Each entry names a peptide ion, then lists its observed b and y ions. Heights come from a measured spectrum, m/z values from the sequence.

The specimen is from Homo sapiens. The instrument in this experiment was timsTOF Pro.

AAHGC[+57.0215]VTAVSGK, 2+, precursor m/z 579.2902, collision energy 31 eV
291.166	35	y3+
461.272	100	y5+
661.388	63	y7+
867.414	52	b9+
878.440	58	y9+
1015.499	46	y10+

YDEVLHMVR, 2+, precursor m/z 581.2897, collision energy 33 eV
274.187	63	y2+
279.098	57	b2+
405.228	47	y3+
408.140	66	b3+
507.209	54	b4+
542.287	100	y4+
655.371	50	y5+
754.439	58	y6+
883.482	59	y7+
888.392	41	b7+
998.509	46	y8+

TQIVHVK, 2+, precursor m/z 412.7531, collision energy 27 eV
230.114	78	b2+
246.181	56	y2+
383.240	100	y3+
442.266	27	b4+
482.309	47	y4+
579.325	41	b5+
595.393	48	y5+
723.451	31	y6+

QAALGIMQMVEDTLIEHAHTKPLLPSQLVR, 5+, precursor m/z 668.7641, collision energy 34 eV
441.246	100	b5+
511.821	30	y9++
515.330	32	y4+
554.330	60	b6+
602.362	29	y5+
685.370	41	b7+
699.415	41	y6+
730.441	33	y13++
798.970	48	y14++
812.499	71	y7+
813.429	50	b8+
925.583	91	y8+
944.469	78	b9+
1022.636	40	y9+
1084.613	63	y19++
1149.134	77	y20++

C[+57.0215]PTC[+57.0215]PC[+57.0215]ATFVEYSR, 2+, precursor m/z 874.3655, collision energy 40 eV
258.091	36	b2+
359.138	60	b3+
425.214	36	y3+
519.169	65	b4+
554.257	100	y4+
616.222	28	b5+
653.325	33	y5+
776.252	45	b6+
800.394	35	y6+
847.290	43	b7+
901.441	28	y7+
972.479	47	y8+
1095.406	29	b9+
1194.474	40	b10+
1229.562	37	y10+
1389.593	28	y11+

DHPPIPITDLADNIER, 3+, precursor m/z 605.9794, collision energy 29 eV
329.171	78	b6++
493.751	57	b9++
531.289	18	y4+
550.293	63	b10++
560.283	55	b5+
628.828	83	y11++
646.315	51	y5+
657.336	12	b6+
717.353	100	y6+
770.420	81	b7+
830.437	24	y7+
871.467	44	b8+
945.464	61	y8+
986.494	36	b9+
1046.511	59	y9+
1099.578	18	b10+